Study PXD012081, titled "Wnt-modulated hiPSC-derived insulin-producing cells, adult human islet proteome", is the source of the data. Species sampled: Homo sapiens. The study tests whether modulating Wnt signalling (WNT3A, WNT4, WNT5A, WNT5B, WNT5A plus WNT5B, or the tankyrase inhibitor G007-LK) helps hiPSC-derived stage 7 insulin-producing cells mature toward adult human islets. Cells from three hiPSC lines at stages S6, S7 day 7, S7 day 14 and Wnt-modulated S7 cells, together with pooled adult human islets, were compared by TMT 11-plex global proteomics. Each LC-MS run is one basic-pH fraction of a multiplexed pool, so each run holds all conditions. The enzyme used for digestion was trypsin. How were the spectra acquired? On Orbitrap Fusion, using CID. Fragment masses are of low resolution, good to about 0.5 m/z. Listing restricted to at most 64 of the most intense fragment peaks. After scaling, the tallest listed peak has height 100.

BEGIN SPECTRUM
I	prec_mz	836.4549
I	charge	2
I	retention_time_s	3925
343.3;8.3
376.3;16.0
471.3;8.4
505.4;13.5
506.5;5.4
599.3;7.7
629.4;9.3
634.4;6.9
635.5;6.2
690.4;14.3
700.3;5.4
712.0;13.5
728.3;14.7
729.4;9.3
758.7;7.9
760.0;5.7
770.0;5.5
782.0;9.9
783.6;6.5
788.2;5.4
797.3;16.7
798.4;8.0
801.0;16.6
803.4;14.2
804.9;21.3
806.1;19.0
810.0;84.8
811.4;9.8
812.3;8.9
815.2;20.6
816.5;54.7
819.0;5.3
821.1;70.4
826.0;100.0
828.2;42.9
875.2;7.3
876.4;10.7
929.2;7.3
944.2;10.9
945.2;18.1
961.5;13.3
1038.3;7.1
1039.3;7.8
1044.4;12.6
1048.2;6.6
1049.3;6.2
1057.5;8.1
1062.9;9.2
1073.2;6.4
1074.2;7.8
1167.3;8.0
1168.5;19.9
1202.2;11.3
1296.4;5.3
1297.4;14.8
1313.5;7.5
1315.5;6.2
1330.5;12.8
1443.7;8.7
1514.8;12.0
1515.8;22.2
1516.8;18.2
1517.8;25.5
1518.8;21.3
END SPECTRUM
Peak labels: 343.3 b1, 376.3 y1, 471.3 b2, 505.4 y2, 506.5 y2 iso1, 599.3 b3, 634.4 y3, 700.3 a4, 728.3 b4, 797.3 y4, 798.4 y4 iso1, 1038.3 b6, 1296.4 b8
Sequence: [TMT6plex]-LQQEFYEEK[TMT6plex] [0.90]
Mods: a TMT 6/10/11-plex tag on the N-terminus and a TMT 6/10/11-plex tag on K9 | Formula: C71[13C]8H120N14[15N]2O23 | Monoisotopic mass: 1670.8921 Da | Intensity explained: 12% | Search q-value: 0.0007 | Protein: B-cell CLL/lymphoma 9 protein (BCL9, O00512) | Location: 475-483 | Measured neutral mass: 1670.895 Da | Order not shown by the fragments: none